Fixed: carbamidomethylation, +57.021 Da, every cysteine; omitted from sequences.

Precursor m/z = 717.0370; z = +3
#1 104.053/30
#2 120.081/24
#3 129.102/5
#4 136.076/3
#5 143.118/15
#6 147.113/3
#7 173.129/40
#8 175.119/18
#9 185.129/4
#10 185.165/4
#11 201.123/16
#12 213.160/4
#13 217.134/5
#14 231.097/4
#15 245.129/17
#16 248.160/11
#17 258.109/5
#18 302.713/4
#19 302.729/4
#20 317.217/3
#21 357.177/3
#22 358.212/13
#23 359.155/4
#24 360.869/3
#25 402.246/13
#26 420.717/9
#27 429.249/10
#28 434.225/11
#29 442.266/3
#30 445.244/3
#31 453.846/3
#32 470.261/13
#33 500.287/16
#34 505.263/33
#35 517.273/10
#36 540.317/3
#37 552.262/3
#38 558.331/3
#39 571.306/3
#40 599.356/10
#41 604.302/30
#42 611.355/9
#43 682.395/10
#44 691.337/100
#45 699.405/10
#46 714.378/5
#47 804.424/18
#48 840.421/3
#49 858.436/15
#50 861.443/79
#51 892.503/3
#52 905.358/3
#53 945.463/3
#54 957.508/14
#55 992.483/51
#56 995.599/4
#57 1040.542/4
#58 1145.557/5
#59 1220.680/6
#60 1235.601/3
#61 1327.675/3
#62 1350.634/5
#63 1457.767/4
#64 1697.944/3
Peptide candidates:
1) SLPFLAAVDSGVMGISSDQVR, probability 99%
Modified residues: none; Error: +0.3 ppm; Intensity explained: 71%; Bonds covered: 13 of 20; Organism: Homo sapiens; Observed mass: 2148.089 Da; Stretches of unproven order: S1-L2, P3-F4, A6-V8, S10-V12, Q19-V20
Fragment annotation:
#1 104.053/30 (imm(M))
#2 120.081/24 (imm(F))
#3 129.102/5 (unassigned)
#4 136.076/3 (unassigned)
#5 143.118/15 (unassigned)
#6 147.113/3 (unassigned)
#7 173.129/40 (a2)
#8 175.119/18 (y1)
#9 185.129/4 (internal LA)
#10 185.165/4 (unassigned)
#11 201.123/16 (b2)
#12 213.160/4 (unassigned)
#13 217.134/5 (internal PF-28)
#14 231.097/4 (unassigned)
#15 245.129/17 (internal PF)
#16 248.160/11 (unassigned)
#17 258.109/5 (unassigned)
#18 302.713/4 (unassigned)
#19 302.729/4 (unassigned)
#20 317.217/3 (unassigned)
#21 357.177/3 (internal AAVD)
#22 358.212/13 (internal LPF)
#23 359.155/4 (internal VDSG)
#24 360.869/3 (unassigned)
#25 402.246/13 (y3)
#26 420.717/9 (unassigned)
#27 429.249/10 (internal PFLA)
#28 434.225/11 (unassigned)
#29 442.266/3 (unassigned)
#30 445.244/3 (b4)
#31 453.846/3 (unassigned)
#32 470.261/13 (unassigned)
#33 500.287/16 (internal PFLAA)
#34 505.263/33 (unassigned)
#35 517.273/10 (y4)
#36 540.317/3 (b5-18)
#37 552.262/3 (unassigned)
#38 558.331/3 (b5)
#39 571.306/3 (unassigned)
#40 599.356/10 (internal PFLAAV)
#41 604.302/30 (y5)
#42 611.355/9 (b6-18)
#43 682.395/10 (b7-18)
#44 691.337/100 (y6)
#45 699.405/10 (unassigned)
#46 714.378/5 (unassigned)
#47 804.424/18 (y7)
#48 840.421/3 (unassigned)
#49 858.436/15 (unassigned)
#50 861.443/79 (y8)
#51 892.503/3 (unassigned)
#52 905.358/3 (unassigned)
#53 945.463/3 (unassigned)
#54 957.508/14 (unassigned)
#55 992.483/51 (y9)
#56 995.599/4 (unassigned)
#57 1040.542/4 (b11-18)
#58 1145.557/5 (unassigned)
#59 1220.680/6 (unassigned)
#60 1235.601/3 (y12)
#61 1327.675/3 (b14-18)
#62 1350.634/5 (y13)
#63 1457.767/4 (unassigned)
#64 1697.944/3 (unassigned)

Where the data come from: The specimen is from Homo sapiens. Sample details: material: saliva; clinical group: healthy; fraction: 8. Fragmentation | HCD.